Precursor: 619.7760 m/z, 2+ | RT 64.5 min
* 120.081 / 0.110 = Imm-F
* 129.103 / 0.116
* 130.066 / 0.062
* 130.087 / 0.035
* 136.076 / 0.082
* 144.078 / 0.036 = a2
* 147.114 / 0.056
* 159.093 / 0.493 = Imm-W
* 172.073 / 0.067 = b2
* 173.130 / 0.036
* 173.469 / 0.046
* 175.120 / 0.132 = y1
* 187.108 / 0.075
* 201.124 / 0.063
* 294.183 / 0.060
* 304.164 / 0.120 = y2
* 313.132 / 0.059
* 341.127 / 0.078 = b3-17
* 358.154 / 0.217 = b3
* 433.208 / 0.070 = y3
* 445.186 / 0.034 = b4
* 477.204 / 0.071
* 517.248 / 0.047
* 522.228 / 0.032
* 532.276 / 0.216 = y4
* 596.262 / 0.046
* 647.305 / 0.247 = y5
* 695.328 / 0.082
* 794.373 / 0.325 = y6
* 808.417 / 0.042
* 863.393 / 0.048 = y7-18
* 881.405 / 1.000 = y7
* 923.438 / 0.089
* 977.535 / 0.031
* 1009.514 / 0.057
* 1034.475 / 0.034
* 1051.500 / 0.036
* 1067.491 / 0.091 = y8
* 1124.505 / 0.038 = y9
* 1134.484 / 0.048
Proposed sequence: NGWSFDVEER (99%)
Error: +0.9 ppm | Bond coverage: 9 of 9 | Order taken from the database: none

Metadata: organism=Sus scrofa. The sample: material: vocal fold; treatment: decellularized. Proteins were proteolysed with trypsin. What were the spectra measured on? Orbitrap Fusion.